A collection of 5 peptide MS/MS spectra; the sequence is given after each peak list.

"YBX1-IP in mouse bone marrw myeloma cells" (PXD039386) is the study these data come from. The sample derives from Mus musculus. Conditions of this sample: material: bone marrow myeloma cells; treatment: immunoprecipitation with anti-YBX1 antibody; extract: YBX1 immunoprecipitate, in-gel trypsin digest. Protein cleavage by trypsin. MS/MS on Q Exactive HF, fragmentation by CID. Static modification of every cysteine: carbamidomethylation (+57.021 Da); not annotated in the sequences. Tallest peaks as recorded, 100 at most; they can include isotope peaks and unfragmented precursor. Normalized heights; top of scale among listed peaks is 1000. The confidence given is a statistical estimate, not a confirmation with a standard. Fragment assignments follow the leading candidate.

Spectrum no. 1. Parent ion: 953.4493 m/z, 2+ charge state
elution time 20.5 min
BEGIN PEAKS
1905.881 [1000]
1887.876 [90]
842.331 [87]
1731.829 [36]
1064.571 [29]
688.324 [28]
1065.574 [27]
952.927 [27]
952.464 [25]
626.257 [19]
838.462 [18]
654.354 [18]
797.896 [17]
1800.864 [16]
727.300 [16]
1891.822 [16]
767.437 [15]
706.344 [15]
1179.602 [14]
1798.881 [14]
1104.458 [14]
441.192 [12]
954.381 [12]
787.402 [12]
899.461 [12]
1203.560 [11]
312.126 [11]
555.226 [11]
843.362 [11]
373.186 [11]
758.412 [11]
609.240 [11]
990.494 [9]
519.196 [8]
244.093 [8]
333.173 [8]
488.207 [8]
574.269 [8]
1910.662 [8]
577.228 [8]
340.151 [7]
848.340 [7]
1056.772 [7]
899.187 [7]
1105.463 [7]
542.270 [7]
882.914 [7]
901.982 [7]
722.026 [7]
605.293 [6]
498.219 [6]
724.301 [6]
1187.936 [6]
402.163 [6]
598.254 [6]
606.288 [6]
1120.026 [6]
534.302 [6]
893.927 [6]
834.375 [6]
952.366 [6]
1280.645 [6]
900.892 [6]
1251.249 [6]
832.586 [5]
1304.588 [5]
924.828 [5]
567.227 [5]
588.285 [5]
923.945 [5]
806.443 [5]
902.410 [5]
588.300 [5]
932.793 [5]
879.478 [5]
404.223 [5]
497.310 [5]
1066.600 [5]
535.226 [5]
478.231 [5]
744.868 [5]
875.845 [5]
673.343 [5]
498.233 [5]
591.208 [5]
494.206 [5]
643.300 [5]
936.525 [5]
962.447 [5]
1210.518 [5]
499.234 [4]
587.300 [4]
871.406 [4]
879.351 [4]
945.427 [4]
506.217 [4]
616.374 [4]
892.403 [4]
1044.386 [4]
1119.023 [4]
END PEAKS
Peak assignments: 654.354 (y5) | 767.437 (y6 +L) | 838.462 (y7 +A) | 1064.571 (y9 +PE) | 1179.602 (y10 +D) | 1280.645 (y11 +T) | 797.896 (y14++ +QDA) | 1731.829 (y15 +H) | 312.126 (b3 +SSH) | 555.226 (b5 +QD) | 626.257 (b6 +A) | 727.300 (b7 +T) | 842.331 (b8 +D) | 1800.864 (y16-H2O) | 609.240 (b6-NH3) | 1065.574 (y9 13C)
Putative peptide: SSHQDATDPEALWGVHR
ID confidence: 0.99
Alternatives: none in contention
Formula: C81H120N26O28
Matched intensity: 17%
From protein: Inverted formin-2 (Inf2, E9QLA5)

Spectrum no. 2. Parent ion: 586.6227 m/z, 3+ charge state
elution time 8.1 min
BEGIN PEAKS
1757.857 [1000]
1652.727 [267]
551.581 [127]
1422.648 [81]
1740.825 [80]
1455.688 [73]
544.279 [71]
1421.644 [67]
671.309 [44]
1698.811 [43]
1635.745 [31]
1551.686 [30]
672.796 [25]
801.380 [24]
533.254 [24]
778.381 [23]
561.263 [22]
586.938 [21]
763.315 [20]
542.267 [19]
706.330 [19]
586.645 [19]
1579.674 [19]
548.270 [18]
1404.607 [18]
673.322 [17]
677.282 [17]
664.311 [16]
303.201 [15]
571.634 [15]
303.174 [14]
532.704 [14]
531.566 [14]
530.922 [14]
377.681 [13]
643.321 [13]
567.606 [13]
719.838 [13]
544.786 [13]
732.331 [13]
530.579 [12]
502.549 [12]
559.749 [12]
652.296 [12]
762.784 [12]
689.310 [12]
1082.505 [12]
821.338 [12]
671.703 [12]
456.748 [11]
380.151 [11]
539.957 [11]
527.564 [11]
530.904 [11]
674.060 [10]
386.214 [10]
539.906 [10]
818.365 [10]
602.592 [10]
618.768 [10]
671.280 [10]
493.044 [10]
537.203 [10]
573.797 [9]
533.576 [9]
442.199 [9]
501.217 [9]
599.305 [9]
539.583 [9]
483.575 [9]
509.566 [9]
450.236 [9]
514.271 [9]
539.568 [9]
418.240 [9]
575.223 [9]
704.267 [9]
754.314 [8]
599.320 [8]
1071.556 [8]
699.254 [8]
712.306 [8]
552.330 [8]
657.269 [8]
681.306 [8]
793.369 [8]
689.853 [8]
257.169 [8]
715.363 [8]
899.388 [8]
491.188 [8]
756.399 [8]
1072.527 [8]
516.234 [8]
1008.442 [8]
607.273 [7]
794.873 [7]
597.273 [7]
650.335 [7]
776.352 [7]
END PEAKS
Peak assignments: 303.174 (y2 +QR) | 561.263 (y4 +EE) | 818.365 (y6 +QE) | 544.279 (y8++ +LR) | 801.380 (y12++) | 542.267 (b4) | 671.309 (b5 +E) | 599.305 (b9++) | 1455.688 (b11 +EE) | 664.311 (y10-NH3++) | 719.838 (b11-NH3++) | 257.169 (a2) | 386.214 (a3) | 514.271 (a4) | 643.321 (a5) | 1757.857 (parent) | 544.786 (y8++ 13C)
Putative peptide: RQEQELRQEEEQR
ID confidence: 0.90
Alternatives: none in contention
Formula: C69H116N26O28
Matched intensity: 46%
From protein: Trichohyalin (Tchh, A0A0B4J1F9)

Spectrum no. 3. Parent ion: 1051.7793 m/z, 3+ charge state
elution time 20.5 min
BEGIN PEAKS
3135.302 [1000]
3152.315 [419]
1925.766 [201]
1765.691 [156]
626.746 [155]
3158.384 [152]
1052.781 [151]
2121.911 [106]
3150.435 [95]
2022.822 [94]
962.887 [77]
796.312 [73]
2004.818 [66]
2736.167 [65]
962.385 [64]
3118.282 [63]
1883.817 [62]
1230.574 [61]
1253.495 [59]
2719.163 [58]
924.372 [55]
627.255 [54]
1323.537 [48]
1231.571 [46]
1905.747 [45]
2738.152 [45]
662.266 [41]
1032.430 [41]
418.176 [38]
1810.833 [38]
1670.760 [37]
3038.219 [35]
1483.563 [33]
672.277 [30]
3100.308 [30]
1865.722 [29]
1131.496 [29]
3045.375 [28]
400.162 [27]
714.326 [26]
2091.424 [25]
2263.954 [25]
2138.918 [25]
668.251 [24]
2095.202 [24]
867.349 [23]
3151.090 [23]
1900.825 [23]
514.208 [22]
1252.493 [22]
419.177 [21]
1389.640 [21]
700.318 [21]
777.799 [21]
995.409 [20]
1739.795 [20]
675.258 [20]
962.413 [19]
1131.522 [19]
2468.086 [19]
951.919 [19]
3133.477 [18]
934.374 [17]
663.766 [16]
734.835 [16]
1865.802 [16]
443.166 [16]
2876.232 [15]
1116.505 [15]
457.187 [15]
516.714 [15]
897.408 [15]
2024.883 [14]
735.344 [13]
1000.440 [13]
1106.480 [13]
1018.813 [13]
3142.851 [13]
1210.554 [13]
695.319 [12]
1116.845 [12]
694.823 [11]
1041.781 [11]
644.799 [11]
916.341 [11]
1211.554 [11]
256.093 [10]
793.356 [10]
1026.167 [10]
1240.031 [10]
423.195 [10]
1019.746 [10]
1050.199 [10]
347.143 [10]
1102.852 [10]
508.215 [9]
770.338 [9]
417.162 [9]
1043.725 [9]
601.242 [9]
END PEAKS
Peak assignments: 508.215 (y5) | 668.251 (y6 +C) | 796.312 (y8 +GA) | 867.349 (y9 +A) | 924.372 (y10 +G) | 995.409 (y11 +A) | 1252.493 (y13 +PC) | 626.746 (y13++) | 1323.537 (y14 +A) | 662.266 (y14++) | 1483.563 (y15 +C) | 777.799 (y16++ +A) | 1765.691 (y18 +PN) | 962.385 (y20++ +GT) | 2022.822 (y21 +V) | 2121.911 (y22 +V) | 1240.031 (y26++) | 2736.167 (y28 +PC) | 347.143 (b3 +VCS) | 418.176 (b4 +A) | 675.258 (b6 +PC) | 1032.430 (b10) | 1131.496 (b11 +V) | 1230.574 (b12 +V) | 1670.760 (b17) | 1905.747 (y20-H2O) | 2004.818 (y21-H2O) | 2719.163 (y28-NH3) | 2876.232 (y30-H2O) | 400.162 (b4-H2O) | 916.341 (b9-NH3) | 1883.817 (b19-H2O) | 2468.086 (b26-H2O) | 457.187 (internal PCAGA) | 514.208 (internal PNACA) | 419.177 (b4 13C) | 962.887 (y20++ 13C) | 1231.571 (b12 13C)
Putative peptide: VCSAPCSGNVVVGTPNACAPCAGAGACSGGCK
ID confidence: 0.90
Alternatives: none in contention
Formula: C122H201N41O45S6
Matched intensity: 36%
From protein: Keratin, type II cuticular Hb6 (Krt86, P97861)

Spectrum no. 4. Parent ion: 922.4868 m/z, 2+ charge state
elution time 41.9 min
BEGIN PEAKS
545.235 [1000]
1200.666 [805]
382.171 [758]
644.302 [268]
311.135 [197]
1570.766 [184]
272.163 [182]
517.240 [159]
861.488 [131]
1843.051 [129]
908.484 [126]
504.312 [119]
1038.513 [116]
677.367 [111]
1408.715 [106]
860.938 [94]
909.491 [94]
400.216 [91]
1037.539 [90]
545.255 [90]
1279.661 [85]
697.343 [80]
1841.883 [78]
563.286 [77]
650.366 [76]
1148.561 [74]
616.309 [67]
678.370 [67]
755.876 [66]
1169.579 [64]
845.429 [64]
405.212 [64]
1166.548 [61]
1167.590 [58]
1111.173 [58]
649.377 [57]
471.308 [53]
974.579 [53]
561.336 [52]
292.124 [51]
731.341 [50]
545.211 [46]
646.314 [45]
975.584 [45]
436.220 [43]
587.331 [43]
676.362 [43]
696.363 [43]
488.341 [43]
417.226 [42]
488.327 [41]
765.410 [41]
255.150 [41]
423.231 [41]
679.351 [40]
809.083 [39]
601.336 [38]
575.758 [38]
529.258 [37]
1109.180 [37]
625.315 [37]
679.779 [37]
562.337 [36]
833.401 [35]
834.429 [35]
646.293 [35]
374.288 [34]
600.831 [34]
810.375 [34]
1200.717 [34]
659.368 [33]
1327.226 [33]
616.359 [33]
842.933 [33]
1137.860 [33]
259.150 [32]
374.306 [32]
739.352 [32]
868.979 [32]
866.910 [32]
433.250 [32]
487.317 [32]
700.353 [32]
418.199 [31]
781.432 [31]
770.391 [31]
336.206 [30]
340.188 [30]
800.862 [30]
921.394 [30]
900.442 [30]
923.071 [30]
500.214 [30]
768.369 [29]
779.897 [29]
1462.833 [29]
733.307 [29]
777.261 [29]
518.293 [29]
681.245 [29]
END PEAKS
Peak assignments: 504.312 (y4) | 861.488 (y7 +TQQ) | 974.579 (y8 +L) | 1200.666 (y10 +PE) | 600.831 (y10++) | 650.366 (y11++ +V) | 311.135 (b4) | 382.171 (b5 +A) | 545.235 (b6 +Y) | 644.302 (b7 +V) | 517.240 (a6) | 616.309 (a7) | 340.188 (internal PEL) | 405.212 (internal AAYV) | 601.336 (y10++ 13C) | 975.584 (y8 13C)
Putative peptide: [-17.0265]-QAGAAYVPELTQQFPLK
ID confidence: 0.90
Alternatives: none in contention
Formula: C86H130N20O25
Matched intensity: 46%
From protein: DENN domain-containing protein 2A (Dennd2a, Q8C4S8)

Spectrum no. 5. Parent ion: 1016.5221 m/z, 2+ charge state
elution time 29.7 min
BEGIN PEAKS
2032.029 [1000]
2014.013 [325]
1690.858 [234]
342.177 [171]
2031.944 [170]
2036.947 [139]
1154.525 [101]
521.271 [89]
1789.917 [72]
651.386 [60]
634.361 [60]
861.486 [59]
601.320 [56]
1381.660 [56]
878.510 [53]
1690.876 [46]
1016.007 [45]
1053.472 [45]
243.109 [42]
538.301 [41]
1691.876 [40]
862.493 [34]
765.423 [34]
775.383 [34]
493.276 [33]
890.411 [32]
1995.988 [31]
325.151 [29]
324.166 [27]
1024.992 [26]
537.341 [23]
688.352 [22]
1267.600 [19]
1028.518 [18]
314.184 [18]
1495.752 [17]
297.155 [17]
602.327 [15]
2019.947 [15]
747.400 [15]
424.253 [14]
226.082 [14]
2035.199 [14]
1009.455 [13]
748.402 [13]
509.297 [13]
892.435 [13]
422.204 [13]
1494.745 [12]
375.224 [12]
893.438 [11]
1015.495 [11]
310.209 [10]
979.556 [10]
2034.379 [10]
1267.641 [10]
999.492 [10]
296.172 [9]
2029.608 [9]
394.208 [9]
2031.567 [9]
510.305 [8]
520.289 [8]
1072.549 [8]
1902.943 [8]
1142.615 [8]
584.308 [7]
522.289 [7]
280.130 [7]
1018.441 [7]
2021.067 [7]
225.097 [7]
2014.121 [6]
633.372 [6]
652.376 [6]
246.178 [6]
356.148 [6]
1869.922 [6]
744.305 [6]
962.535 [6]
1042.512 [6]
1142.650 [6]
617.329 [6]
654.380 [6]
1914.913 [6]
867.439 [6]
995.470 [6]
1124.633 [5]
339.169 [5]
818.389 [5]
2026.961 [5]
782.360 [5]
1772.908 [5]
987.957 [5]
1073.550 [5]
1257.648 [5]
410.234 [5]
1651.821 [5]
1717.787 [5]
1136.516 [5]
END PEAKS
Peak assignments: 246.178 (y2 +VK) | 375.224 (y3 +E) | 601.320 (y5 +PE) | 688.352 (y6 +S) | 775.383 (y7 +S) | 890.411 (y8 +D) | 1053.472 (y9 +Y) | 1154.525 (y10 +T) | 1267.600 (y11 +I) | 1381.660 (y12 +N) | 1494.745 (y13 +I) | 1690.858 (y15 +PV) | 1789.917 (y16 +V) | 243.109 (b2 +QN) | 342.177 (b3 +V) | 538.301 (b5 +PV) | 651.386 (b6 +I) | 765.423 (b7 +N) | 878.510 (b8 +I) | 979.556 (b9 +T) | 1142.615 (b10 +Y) | 1257.648 (b11 +D) | 1136.516 (y10-H2O) | 1772.908 (y16-NH3) | 225.097 (b2-H2O) | 226.082 (b2-NH3) | 324.166 (b3-H2O) | 325.151 (b3-NH3) | 422.204 (b4-NH3) | 520.289 (b5-H2O) | 521.271 (b5-NH3) | 633.372 (b6-H2O) | 634.361 (b6-NH3) | 861.486 (b8-NH3) | 962.535 (b9-NH3) | 314.184 (a3) | 510.305 (a5) | 2032.029 (parent) | 356.148 (internal PEE) | 424.253 (internal PVIN) | 537.341 (internal PVINI) | 602.327 (y5 13C) | 862.493 (b8-NH3 13C) | 1495.752 (y13 13C)
Putative peptide: QNVPVINITYDSSPEEVK
ID confidence: 0.99
Alternatives: none in contention
Formula: C89H142N22O32
Matched intensity: 67%
From protein: Epidermal growth factor receptor kinase substrate 8 (Eps8, Q08509)